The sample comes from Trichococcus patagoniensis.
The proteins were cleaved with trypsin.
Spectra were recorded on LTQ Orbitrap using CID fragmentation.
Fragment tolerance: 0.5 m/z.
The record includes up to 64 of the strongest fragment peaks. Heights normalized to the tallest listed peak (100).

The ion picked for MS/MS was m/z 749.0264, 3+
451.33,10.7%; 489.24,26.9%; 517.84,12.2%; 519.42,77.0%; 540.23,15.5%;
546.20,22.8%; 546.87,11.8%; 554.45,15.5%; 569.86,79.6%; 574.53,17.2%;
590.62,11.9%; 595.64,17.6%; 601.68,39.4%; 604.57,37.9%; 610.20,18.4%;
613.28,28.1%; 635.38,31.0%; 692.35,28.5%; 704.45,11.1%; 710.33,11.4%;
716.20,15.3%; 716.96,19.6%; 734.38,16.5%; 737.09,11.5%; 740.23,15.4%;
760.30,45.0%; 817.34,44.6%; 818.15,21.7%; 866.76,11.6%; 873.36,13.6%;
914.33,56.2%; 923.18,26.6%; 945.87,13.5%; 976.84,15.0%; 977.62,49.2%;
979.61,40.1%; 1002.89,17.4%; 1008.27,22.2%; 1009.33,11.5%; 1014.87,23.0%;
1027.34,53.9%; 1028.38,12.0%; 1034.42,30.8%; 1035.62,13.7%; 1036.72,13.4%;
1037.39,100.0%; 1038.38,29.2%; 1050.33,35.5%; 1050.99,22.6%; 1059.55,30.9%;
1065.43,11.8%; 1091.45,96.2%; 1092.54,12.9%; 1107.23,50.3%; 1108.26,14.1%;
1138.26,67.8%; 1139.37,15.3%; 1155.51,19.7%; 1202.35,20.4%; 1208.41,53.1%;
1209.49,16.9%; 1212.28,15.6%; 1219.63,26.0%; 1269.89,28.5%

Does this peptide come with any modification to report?
None to report.

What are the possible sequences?
1) AGKEGMSVTFVTPNEMDYLR	99%

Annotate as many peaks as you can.
1037.39 y8
569.86 y9++
1138.26 y9
1208.41 b12
1107.23 b11
760.30 b8
979.61 b18++
604.57 b12++
1038.38 y8 M+1
1008.27 b10
1209.49 b12 M+1
554.45 b11++
1139.37 y9 M+1
1108.26 b11 M+1
1009.33 b10 M+1
710.33 b14++

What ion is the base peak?
m/z 1037.39 is labelled y8, which refers to the last 8 residues (PNEMDYLR), charge 1+.

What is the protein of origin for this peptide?
DEAD-box ATP-dependent RNA helicase CshA (cshA, A0A2T5IF61), residues 333 to 352.